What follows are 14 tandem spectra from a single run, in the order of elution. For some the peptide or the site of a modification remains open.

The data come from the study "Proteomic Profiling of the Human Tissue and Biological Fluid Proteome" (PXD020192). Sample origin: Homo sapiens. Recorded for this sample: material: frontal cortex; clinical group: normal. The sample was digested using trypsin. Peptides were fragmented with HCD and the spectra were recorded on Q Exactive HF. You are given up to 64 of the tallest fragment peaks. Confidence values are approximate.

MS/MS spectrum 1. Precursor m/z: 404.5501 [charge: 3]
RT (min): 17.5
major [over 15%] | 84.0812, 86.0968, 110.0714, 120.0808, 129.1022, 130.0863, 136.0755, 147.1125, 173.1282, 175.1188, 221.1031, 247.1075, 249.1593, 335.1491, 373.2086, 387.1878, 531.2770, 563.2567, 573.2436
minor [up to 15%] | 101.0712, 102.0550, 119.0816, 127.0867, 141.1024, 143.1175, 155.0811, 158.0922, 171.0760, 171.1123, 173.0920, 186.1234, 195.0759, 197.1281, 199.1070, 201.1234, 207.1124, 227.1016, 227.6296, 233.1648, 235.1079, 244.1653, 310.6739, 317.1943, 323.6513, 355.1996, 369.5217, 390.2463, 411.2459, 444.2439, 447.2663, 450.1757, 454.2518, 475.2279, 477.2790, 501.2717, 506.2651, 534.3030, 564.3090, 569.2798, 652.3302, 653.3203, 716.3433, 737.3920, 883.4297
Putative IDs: {"SLKD[Carbamidomethyl]FSSSKR": "toss-up, 55%", "SLK[Carbamidomethyl]DFSSSKR": "long shot, 10%", "SLKDFSSSK[Carbamidomethyl]R": "long shot, 10%"}
These differ only in where the modification sits.
Measured neutral mass: 1210.628 Da
Matched peaks for the leading candidate: 84.0812 -> imm(K-NH3), 86.0968 -> imm(L/I), 173.1282 -> a2, 120.0808 -> imm(F), 175.1188 -> y1, 506.2651 -> y8²⁺, 477.2790 -> y4, 201.1234 -> b2, 564.3090 -> y5, 501.2717 -> b4, 390.2463 -> y3, 158.0922 -> y1-NH3, 883.4297 -> y7

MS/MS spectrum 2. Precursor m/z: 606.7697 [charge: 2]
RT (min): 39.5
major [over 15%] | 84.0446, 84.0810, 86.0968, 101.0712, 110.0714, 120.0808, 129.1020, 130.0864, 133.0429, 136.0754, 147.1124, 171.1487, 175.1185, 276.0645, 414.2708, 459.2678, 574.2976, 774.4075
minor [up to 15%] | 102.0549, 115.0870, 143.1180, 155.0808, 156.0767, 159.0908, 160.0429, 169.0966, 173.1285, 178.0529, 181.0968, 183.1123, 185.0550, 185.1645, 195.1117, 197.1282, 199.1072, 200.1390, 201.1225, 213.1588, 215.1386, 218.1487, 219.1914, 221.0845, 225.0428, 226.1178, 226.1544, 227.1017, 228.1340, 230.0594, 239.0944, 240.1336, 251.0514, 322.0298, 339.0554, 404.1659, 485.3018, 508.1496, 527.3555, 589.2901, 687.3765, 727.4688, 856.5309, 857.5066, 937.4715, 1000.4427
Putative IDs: {"C[Carbamidomethyl]DYSIDGINR": "near certain, 99%"}
Precursor error: +0.6 ppm | Bonds covered: 6 of 9 | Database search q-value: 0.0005 | Source protein: Talin-2 (TLN2, Q9Y4G6) | Measured neutral mass: 1211.525 Da | Cleavage: one end was not made by the enzyme
Matched peaks: 86.0968 -> imm(L/I), 136.0754 -> imm(Y), 276.0645 -> b2, 175.1185 -> y1, 774.4075 -> y7, 574.2976 -> y5, 133.0429 -> a1, 459.2678 -> y4, 937.4715 -> y8, 687.3765 -> y6, 508.1496 -> b4-H2O

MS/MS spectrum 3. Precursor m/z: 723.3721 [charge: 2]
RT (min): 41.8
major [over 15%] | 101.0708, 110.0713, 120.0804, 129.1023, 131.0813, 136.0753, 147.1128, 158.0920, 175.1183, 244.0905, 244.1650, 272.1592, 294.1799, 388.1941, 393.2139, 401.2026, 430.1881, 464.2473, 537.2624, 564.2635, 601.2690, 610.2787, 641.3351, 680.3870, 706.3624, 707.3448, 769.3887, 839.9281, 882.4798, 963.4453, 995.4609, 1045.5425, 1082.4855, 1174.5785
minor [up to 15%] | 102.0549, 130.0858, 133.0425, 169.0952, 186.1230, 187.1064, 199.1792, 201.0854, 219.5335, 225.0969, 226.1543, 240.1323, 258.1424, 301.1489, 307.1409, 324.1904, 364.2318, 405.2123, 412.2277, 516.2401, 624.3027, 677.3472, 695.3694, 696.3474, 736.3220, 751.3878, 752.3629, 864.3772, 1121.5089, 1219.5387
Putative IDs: {"[Carbamidomethyl]-TIEYLQPNPASR": "likely, 65%"}
Measured neutral mass: 1444.730 Da
Matched peaks: 244.1650 -> a2, 641.3351 -> y6, 1174.5785 -> y10, 401.2026 -> b3, 131.0813 -> a1, 882.4798 -> y8, 272.1592 -> b2, 769.3887 -> y7, 1045.5425 -> y9, 175.1183 -> y1, 158.0920 -> y1-NH3, 136.0753 -> imm(Y), 101.0708 -> imm(Q), 564.2635 -> b4, 102.0549 -> imm(E), 169.0952 -> internal PA, 412.2277 -> y4-H2O, 677.3472 -> b5, 405.2123 -> internal YLQ, 624.3027 -> y6-NH3, 752.3629 -> y7-NH3, 751.3878 -> y7-H2O

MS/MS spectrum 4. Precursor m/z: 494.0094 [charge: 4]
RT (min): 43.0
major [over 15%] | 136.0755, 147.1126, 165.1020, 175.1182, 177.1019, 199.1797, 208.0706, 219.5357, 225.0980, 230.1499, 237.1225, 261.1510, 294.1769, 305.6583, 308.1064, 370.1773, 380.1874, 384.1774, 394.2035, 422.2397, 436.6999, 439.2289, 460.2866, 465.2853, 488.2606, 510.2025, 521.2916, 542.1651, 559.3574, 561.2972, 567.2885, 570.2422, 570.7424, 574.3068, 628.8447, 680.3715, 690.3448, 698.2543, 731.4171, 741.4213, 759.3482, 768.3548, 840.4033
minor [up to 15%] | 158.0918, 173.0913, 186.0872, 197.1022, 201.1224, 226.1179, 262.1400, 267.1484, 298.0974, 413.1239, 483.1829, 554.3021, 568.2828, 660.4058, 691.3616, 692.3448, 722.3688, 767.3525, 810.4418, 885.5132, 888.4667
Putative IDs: no reliable match
Measured neutral mass: 1972.008 Da

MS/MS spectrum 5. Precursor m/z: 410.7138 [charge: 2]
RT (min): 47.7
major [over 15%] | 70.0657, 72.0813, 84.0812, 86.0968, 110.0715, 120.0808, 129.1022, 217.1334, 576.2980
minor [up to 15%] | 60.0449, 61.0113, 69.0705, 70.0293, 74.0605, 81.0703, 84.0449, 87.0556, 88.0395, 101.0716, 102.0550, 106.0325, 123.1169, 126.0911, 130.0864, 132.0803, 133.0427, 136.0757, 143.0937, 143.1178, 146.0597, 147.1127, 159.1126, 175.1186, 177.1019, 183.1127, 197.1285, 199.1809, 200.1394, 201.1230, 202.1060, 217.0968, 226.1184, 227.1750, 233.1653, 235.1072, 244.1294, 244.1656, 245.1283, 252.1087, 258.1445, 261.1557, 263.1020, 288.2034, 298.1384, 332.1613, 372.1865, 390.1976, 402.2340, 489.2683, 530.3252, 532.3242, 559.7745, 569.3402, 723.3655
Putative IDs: {"PFSVENK": "near certain, 99%"}
Precursor error: +0.5 ppm | Bonds covered: 6 of 6 | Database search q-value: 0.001 | Source protein: Cytochrome c oxidase subunit 7C, mitochondrial (COX7C, P15954) | Measured neutral mass: 819.413 Da | Cleavage: one end was not made by the enzyme
Matched peaks: 70.0657 -> imm(P), 120.0808 -> imm(F), 129.1022 -> y1-H2O, 72.0813 -> imm(V), 84.0812 -> imm(K-NH3), 217.1334 -> a2, 576.2980 -> y5, 147.1127 -> y1, 235.1072 -> internal FS, 84.0449 -> imm(E-H2O), 261.1557 -> y2, 723.3655 -> y6, 130.0864 -> y1-NH3, 245.1283 -> b2, 390.1976 -> y3, 102.0550 -> imm(E), 217.0968 -> internal FS-H2O, 60.0449 -> imm(S), 372.1865 -> y3-H2O, 332.1613 -> b3, 87.0556 -> imm(N), 244.1294 -> y2-NH3, 489.2683 -> y4

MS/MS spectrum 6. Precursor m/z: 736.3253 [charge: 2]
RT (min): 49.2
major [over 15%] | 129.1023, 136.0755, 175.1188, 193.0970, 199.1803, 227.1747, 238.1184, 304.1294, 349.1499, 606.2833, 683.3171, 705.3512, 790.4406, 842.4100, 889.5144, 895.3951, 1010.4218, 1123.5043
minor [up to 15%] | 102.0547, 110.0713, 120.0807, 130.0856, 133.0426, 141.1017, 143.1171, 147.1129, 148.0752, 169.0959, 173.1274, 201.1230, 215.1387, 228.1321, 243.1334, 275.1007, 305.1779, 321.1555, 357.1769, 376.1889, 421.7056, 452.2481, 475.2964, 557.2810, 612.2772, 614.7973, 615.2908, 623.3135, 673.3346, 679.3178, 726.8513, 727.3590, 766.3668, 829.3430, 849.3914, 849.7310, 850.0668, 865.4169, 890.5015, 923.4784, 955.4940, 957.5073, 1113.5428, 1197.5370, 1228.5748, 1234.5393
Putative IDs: {"[Carbamidomethyl]-YQIDPDAC[Carbamidomethyl]FSAK": "likely, 75%"}
Measured neutral mass: 1470.636 Da
Matched peaks: 193.0970 -> a1, 895.3951 -> y8, 349.1499 -> b2, 1123.5043 -> y10, 129.1023 -> y1-H2O, 136.0755 -> imm(Y), 1010.4218 -> y9, 683.3171 -> y6, 147.1129 -> y1, 120.0807 -> imm(F), 1234.5393 -> y11-NH3, 201.1230 -> y2-NH3, 452.2481 -> y4, 305.1779 -> y3, 612.2772 -> y5, 130.0856 -> y1-NH3, 321.1555 -> a2, 133.0426 -> imm(C(cam)), 357.1769 -> internal QID

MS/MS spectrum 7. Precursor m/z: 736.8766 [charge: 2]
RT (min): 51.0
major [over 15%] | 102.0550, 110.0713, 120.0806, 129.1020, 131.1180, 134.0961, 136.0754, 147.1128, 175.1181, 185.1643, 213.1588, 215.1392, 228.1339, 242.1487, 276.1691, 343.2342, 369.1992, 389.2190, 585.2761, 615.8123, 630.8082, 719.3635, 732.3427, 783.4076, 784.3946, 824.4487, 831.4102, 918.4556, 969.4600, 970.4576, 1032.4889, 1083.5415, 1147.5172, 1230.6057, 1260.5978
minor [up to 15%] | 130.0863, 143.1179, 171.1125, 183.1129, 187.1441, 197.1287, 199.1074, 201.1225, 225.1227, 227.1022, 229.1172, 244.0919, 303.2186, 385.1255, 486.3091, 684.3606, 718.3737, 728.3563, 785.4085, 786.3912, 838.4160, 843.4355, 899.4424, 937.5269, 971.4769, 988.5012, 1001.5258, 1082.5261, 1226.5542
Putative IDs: {"IVLDNSVFSEH[Carbamidomethyl]R": "likely, 75%"}
Measured neutral mass: 1471.739 Da
Matched peaks: 185.1643 -> a2, 175.1181 -> y1, 213.1588 -> b2, 1260.5978 -> y10, 732.3427 -> y5, 120.0806 -> imm(F), 110.0713 -> imm(H), 1147.5172 -> y9, 1032.4889 -> y8, 585.2761 -> y4, 102.0550 -> imm(E), 831.4102 -> y6, 918.4556 -> y7, 630.8082 -> y10²⁺, 369.1992 -> y2, 728.3563 -> p-NH3²⁺

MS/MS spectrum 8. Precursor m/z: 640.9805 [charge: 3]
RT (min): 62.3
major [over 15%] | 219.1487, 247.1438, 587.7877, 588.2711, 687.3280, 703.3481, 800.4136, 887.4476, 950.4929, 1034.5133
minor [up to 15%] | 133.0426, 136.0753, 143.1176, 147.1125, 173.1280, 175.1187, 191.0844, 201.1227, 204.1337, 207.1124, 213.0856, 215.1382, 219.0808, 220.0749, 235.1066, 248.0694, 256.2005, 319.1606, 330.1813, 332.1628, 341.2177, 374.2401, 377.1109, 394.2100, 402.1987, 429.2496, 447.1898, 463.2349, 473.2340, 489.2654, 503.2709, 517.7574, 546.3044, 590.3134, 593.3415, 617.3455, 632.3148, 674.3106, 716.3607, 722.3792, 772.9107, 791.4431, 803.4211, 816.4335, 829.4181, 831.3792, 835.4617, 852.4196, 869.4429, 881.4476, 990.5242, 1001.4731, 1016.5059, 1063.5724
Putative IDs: {"C[Carbamidomethyl]SELEEELKNVTN[Deamidated]NLK": "very likely, 85%"}
Precursor error: +2.6 ppm | Bonds covered: 7 of 15 | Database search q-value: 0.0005 | Source protein: Tropomyosin alpha-3 chain (TPM3, P06753) | Measured neutral mass: 1919.920 Da
Matched peaks: 803.4211 -> y7, 147.1125 -> y1, 248.0694 -> b2, 590.3134 -> y5, 220.0749 -> a2, 133.0426 -> a1, 772.9107 -> y13²⁺, 377.1109 -> b3, 374.2401 -> y3, 489.2654 -> y4

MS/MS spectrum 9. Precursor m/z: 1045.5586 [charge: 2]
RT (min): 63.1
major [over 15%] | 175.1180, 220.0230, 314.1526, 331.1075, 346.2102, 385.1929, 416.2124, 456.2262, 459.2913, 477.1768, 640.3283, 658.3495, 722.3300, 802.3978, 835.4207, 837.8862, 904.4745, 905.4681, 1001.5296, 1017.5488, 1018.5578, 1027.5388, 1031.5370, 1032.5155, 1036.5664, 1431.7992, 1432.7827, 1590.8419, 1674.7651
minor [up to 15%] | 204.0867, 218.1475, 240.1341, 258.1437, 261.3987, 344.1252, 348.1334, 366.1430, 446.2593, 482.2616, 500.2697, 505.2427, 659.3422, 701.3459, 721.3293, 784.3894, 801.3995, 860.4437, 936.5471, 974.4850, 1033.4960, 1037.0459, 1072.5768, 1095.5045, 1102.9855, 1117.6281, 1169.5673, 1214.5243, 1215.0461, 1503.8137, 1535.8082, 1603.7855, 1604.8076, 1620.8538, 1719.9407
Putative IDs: {"ELKESAPFAVIGSN[Deamidated]TVVEAK": "likely, 75%"}
Measured neutral mass: 2089.103 Da
Matched peaks: 1432.7827 -> y14, 658.3495 -> b6, 1001.5296 -> y10-NH3, 1018.5578 -> y10, 905.4681 -> y9, 640.3283 -> b6-H2O, 1590.8419 -> y16, 1036.5664 -> p-H2O²⁺, 1503.8137 -> y15, 860.4437 -> y17²⁺, 218.1475 -> y2, 446.2593 -> y4, 1037.0459 -> p-NH3²⁺, 1117.6281 -> y11, 482.2616 -> b4-H2O, 500.2697 -> b4, 1072.5768 -> b10

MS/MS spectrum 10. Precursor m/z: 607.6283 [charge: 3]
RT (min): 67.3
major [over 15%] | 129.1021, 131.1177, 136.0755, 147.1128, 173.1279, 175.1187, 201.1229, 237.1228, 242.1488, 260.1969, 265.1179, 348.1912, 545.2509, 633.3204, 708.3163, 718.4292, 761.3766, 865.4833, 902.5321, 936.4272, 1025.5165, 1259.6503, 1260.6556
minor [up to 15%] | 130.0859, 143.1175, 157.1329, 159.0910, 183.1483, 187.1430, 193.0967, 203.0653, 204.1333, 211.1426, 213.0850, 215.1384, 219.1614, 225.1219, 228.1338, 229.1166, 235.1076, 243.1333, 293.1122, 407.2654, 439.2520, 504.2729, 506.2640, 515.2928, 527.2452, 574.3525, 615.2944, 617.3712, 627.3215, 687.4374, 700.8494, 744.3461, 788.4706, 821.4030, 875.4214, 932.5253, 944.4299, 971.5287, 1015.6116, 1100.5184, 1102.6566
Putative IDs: {"AGYEFDIC[Carbamidomethyl]FTSVQKR": "very likely, 95%"}
Precursor error: +3.7 ppm | Bonds covered: 8 of 14 | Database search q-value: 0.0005 | Source protein: Phosphoglycerate mutase 1 (PGAM1, P18669) | Measured neutral mass: 1819.863 Da | Cleavage: one end was not made by the enzyme
Matched peaks: 136.0755 -> imm(Y), 175.1187 -> y1, 1025.5165 -> y8, 718.4292 -> y6, 865.4833 -> y7, 700.8494 -> y11²⁺, 617.3712 -> y5, 875.4214 -> y14²⁺, 627.3215 -> y10²⁺

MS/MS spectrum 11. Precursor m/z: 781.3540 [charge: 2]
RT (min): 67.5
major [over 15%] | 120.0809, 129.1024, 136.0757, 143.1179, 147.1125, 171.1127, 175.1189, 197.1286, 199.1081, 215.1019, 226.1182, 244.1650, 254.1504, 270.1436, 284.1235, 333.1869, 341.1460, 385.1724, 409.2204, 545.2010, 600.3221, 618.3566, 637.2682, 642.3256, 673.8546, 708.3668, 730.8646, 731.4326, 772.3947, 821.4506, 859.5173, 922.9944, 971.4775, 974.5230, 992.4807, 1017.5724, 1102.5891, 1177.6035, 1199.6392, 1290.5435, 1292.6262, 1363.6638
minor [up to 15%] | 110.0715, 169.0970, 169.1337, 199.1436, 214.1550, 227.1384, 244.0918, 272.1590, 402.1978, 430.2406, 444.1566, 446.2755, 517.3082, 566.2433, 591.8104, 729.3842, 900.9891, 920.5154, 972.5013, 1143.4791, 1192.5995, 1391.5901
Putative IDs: {"[Carbamidomethyl]-ITFDDYIAC[Carbamidomethyl]C[Carbamidomethyl]VK": "likely, 70%"}
Measured neutral mass: 1560.693 Da
Matched peaks: 143.1179 -> a1, 120.0809 -> imm(F), 129.1024 -> y1-H2O, 171.1127 -> b1, 1290.5435 -> y10, 244.1650 -> a2, 136.0757 -> imm(Y), 254.1504 -> b2-H2O, 147.1125 -> y1, 272.1590 -> b2, 1143.4791 -> y9, 566.2433 -> y4, 1391.5901 -> y11

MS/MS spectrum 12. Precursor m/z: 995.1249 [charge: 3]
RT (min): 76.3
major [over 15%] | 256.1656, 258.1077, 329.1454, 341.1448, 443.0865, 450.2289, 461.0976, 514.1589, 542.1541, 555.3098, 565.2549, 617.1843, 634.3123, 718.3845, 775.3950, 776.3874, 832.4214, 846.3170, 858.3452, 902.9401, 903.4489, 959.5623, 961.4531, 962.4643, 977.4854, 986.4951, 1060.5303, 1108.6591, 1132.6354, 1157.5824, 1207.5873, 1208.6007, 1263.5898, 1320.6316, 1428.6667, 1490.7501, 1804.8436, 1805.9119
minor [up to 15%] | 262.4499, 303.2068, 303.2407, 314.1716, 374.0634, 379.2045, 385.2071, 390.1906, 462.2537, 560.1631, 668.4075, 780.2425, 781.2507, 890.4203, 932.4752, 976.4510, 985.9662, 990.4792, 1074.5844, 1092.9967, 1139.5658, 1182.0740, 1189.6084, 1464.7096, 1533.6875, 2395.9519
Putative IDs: {"DAAAEYDELAEPQDFQ[Deamidated]DDPDIIAFRK": "long shot, 30%", "DAAAEYDELAEPQ[Deamidated]DFQDDPDIIAFRK": "long shot, 30%", "DAAAEYDELAEPQDFQDDPDIIAFRK with an M+1 precursor": "long shot, 25%"}
Source protein: Dynactin subunit 4 (DCTN4, Q9UJW0) | Measured neutral mass: 2982.353 Da
Matched peaks for the leading candidate: 903.4489 -> y15²⁺, 258.1077 -> b3, 959.5623 -> y8, 329.1454 -> b4, 1263.5898 -> y21²⁺, 1189.6084 -> y10, 1182.0740 -> y20²⁺, 1074.5844 -> y9

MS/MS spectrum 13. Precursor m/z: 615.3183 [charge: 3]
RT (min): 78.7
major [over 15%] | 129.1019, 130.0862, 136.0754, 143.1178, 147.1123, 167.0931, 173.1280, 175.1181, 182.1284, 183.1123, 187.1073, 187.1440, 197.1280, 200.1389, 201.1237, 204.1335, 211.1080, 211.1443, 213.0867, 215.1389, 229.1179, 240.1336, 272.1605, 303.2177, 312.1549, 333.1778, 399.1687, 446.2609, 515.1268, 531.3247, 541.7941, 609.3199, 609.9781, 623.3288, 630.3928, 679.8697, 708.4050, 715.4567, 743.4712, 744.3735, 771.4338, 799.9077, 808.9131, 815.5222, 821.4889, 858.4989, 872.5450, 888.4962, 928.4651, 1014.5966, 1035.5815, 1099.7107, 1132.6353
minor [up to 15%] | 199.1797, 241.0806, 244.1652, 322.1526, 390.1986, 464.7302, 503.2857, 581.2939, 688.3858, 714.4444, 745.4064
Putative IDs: {"QVEELYH[Carbamidomethyl]SLLELGEK": "long shot, 35%", "QVEELYHSLLELGE[Carbamidomethyl]K": "long shot, 30%", "QVEELYHSLLE[Carbamidomethyl]LGEK": "long shot, 5%"}
These differ only in where the modification sits.
Measured neutral mass: 1842.933 Da
Matched peaks for the leading candidate: 136.0754 -> imm(Y), 129.1019 -> y1-H2O, 147.1123 -> y1, 808.9131 -> y13²⁺, 200.1389 -> a2, 609.3199 -> p-H2O³⁺, 130.0862 -> y1-NH3, 446.2609 -> y4, 888.4962 -> y8, 623.3288 -> y10²⁺, 333.1778 -> y3, 679.8697 -> y11²⁺, 799.9077 -> y13-H2O²⁺, 541.7941 -> y9²⁺, 167.0931 -> y3²⁺, 211.1080 -> b2-NH3, 581.2939 -> b5-H2O, 688.3858 -> y6

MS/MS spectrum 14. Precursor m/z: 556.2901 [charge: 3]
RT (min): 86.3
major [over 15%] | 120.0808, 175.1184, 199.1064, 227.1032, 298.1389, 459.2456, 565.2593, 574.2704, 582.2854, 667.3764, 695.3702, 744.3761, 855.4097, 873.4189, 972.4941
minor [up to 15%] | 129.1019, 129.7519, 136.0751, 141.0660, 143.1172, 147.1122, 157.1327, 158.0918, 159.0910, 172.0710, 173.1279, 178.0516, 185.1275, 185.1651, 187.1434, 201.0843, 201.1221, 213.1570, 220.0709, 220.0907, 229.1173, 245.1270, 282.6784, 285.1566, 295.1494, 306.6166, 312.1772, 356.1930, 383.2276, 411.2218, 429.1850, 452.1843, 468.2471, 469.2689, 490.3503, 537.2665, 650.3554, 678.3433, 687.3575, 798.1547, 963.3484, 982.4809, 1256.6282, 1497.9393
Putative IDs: {"PEALGNLVEGLDFHR": "near certain, 99%"}
Precursor error: +0.6 ppm | Bonds covered: 13 of 14 | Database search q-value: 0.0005 | Source protein: Calcium/calmodulin-dependent protein kinase type II subunit alpha (CAMK2A, Q9UQM7) | Measured neutral mass: 1665.848 Da | Cleavage: one end was not made by the enzyme
Matched peaks: 873.4189 -> y7, 744.3761 -> y6, 582.2854 -> b6, 695.3702 -> b7, 459.2456 -> y3, 565.2593 -> b6-NH3, 298.1389 -> b3, 175.1184 -> y1, 574.2704 -> y4, 120.0808 -> imm(F), 855.4097 -> y7-H2O, 227.1032 -> b2, 972.4941 -> y8, 667.3764 -> a7, 199.1064 -> a2, 678.3433 -> b7-NH3, 411.2218 -> b4, 285.1566 -> internal LGN, 229.1173 -> internal VE, 201.1221 -> internal VE-CO, 468.2471 -> b5, 312.1772 -> y2, 687.3575 -> y5, 157.1327 -> internal AL-CO, 383.2276 -> a4, 1256.6282 -> y11, 185.1651 -> internal LV-CO, 185.1275 -> internal AL, 356.1930 -> internal ALGN, 295.1494 -> y2-NH3, 172.0710 -> internal GN, 158.0918 -> y1-NH3, 201.0843 -> internal EA, 213.1570 -> internal LV